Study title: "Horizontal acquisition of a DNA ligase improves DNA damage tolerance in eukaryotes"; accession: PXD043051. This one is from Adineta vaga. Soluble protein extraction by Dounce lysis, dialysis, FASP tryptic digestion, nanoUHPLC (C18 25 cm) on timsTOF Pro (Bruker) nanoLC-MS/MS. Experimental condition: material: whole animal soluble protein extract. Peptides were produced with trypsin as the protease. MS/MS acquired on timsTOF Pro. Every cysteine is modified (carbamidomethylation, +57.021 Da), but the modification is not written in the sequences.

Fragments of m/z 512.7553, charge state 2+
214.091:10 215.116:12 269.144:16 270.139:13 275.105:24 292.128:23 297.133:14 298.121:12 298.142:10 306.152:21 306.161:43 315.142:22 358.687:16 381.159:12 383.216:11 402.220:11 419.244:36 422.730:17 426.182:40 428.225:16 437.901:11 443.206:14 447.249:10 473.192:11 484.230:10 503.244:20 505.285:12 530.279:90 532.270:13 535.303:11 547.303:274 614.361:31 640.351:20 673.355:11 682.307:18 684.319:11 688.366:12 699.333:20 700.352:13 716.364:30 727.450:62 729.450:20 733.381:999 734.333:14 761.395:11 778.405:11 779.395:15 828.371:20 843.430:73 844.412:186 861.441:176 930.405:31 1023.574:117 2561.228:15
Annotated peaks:
  306.161 y2 +MR
  419.244 y3 +I
  547.303 y4 +Q
  733.381 y5 +W
  861.441 y6 +Q
  292.128 b2 +YQ
  402.220 y3-NH3
  530.279 y4-NH3
  844.412 y6-NH3
  275.105 b2-NH3
  443.206 internal QWQ
Sequences that fit:
  YQWQIMR 99%
Modifications: none
Molecular formula: C47H69N13O11S
Calculated mass: 1023.4960 Da
Matched intensity: 68%
Backbone bonds with an ion: 5 of 6
Order not shown by the fragments: M6-R7